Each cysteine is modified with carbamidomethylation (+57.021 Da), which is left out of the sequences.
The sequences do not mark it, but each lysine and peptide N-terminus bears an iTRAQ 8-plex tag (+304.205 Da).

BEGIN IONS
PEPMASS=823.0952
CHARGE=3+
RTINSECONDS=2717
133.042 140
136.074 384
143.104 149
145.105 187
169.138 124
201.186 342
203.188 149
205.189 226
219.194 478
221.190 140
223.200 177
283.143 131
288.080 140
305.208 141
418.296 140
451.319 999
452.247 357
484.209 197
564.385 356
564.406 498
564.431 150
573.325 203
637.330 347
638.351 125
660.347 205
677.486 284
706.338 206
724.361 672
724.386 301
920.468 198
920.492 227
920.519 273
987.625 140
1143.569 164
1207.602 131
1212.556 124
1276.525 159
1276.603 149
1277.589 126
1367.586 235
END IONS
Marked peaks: y1 +K at 451.319, y2 +L at 564.406, y3 +L at 677.486, y5 +YF at 987.625, b1 +M(+15.99) at 452.247, b3 +GQ at 637.330, b4 +S at 724.361, b6 +PV at 920.492, b10 at 1367.586, b4-H2O at 706.338, immonium C(cam) at 133.042, immonium Y at 136.074
Candidates:
1) M(+15.99)GQSPVGDDCLYFLLK (99%)
Modifications: oxidation on M1
Elemental formula: C96[13C]14H175N25[15N]2O32S2
Precursor error: -4.5 ppm
Bonds covered: 9 of 15
Protein: Nicotinamide N-methyltransferase (NNMT, A0ABI7ZDY4)
Position in protein: 27-42
Organism: Felis catus

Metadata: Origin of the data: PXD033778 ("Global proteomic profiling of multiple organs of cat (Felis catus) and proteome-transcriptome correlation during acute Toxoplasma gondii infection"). Origin (species): Felis catus. The sample: time: 7 days post-infection. enzyme=trypsin. Instrument for these spectra: TripleTOF 5600.